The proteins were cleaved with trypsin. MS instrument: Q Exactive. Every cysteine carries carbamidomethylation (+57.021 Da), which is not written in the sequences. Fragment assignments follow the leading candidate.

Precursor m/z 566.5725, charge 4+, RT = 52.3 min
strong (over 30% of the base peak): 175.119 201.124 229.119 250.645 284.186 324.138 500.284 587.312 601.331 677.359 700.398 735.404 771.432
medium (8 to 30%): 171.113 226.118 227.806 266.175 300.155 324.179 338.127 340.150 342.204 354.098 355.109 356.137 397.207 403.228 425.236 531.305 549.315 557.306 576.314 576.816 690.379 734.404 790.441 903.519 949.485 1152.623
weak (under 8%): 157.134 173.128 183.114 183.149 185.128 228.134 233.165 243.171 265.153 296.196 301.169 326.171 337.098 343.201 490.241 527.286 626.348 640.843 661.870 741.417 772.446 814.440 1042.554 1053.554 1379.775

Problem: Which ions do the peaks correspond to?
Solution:
ion	m/z
y1 +R	175.119
y3 +LD	403.228
y4 +P	500.284
y4^2+	250.645
y5 +T	601.331
y5^2+	301.169
y6 +V	700.398
y7 +A	771.432
b2 +VE	229.119
b7	741.417
b10 +PQS	1053.554
b10^2+	527.286
b11 +V	1152.623
b11^2+	576.816
b12^2+ +V	626.348
b13^2+ +A	661.870
b14^2+ +G	690.379
b9-NH3	949.485
a2	201.124
int. IA-CO	157.134
int. VA	171.113
int. IA	185.128
int. PQ	226.118
int. VAG	228.134
int. PLD	326.171

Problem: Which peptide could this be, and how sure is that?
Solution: VEGDVKLPQSVVAGIAVTPLDR
Confidence: high, 99%

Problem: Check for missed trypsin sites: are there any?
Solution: Yes: after K6 (1 in all).